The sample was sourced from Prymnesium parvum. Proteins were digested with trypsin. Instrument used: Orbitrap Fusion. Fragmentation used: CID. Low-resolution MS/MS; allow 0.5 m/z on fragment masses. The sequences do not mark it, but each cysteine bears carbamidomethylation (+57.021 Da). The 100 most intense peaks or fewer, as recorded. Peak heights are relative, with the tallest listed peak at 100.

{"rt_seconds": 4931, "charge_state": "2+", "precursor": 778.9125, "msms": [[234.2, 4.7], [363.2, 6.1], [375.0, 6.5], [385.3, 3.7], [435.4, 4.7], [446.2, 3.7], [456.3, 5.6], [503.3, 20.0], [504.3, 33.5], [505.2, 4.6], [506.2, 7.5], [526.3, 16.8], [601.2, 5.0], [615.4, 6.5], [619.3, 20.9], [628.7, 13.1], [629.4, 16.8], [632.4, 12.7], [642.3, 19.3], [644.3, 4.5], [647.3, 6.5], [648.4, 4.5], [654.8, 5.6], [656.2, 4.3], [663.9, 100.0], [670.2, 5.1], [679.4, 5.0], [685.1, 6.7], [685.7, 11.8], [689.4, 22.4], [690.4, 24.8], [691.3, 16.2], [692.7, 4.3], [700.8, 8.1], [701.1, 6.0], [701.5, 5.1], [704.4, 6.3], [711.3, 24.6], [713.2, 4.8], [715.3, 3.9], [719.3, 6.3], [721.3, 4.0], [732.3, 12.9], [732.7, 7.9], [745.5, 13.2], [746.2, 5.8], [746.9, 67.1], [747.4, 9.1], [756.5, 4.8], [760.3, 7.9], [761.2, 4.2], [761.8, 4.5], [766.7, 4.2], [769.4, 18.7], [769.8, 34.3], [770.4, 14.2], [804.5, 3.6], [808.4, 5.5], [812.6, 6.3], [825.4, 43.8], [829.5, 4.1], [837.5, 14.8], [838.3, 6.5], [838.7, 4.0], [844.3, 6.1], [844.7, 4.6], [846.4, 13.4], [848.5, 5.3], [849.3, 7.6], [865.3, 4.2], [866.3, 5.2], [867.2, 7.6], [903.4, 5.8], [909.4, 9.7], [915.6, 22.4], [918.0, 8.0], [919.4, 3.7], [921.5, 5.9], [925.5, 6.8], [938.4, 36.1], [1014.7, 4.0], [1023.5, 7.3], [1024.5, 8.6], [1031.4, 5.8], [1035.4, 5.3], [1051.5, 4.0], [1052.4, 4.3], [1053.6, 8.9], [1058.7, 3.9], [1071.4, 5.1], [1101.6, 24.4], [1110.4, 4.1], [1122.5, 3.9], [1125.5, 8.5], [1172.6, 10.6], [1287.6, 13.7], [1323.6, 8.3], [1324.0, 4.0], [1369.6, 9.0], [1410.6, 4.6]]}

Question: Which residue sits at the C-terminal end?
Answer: R = arginine.

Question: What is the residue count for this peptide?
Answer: The peptide has 14 residues.

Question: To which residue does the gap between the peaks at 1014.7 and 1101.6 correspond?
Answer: A gap of 86.9 fits serine (S), residue mass 87.0.

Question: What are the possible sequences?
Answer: TEPQSVAVIQDTLR
Probability correct: 99%

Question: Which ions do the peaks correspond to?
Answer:
b4: 456.3
y4: 504.3
y4 iso1: 505.2
b5-NH3: 526.3
y5: 632.4
b6: 642.3
y12^2: 663.9
y6: 745.5
parent-H2O^2: 769.8
b8: 812.6
y8: 915.6
b9: 925.5
y9: 1014.7
b10: 1053.6
y10: 1101.6

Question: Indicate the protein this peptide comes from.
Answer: LOV domain-containing protein (AB1Y20_019288, A0AB34JU29), residues 437 to 450.